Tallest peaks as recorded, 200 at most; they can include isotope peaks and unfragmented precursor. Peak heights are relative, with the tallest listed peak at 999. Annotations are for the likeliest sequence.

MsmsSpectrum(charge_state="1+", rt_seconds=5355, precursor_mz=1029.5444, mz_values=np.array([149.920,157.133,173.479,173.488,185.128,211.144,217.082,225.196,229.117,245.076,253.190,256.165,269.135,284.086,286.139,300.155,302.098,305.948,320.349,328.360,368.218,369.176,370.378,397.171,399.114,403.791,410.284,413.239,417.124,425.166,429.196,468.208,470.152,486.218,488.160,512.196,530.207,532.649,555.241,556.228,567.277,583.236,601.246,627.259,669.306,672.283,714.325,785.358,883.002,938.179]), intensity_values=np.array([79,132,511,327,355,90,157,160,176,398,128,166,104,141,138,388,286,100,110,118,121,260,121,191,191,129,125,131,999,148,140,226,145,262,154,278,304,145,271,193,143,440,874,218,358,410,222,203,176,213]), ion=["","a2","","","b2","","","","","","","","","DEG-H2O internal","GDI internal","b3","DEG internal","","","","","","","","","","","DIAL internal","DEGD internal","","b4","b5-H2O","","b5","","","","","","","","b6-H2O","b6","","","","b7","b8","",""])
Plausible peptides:
#1 ALDEGDIALL	0.99
Intensity explained: 42% | Cleavages seen: 7 of 9 | Source protein: 26S proteasome regulatory subunit 7 (PSMC2, P35998) | Order not fixed by the main ion series: A1-L2

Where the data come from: Source species: Homo sapiens. Sample conditions: run type: fraction series; strain: SK-N-MC expressing HLA-A*02:01; material: cells; health: Ewing sarcoma; treatment: untreated; extract: HLA class I peptides (bb7.2 immunoprecipitation); fraction: 6. Which protease was used? None; the peptides were measured undigested. Acquired on Orbitrap Fusion.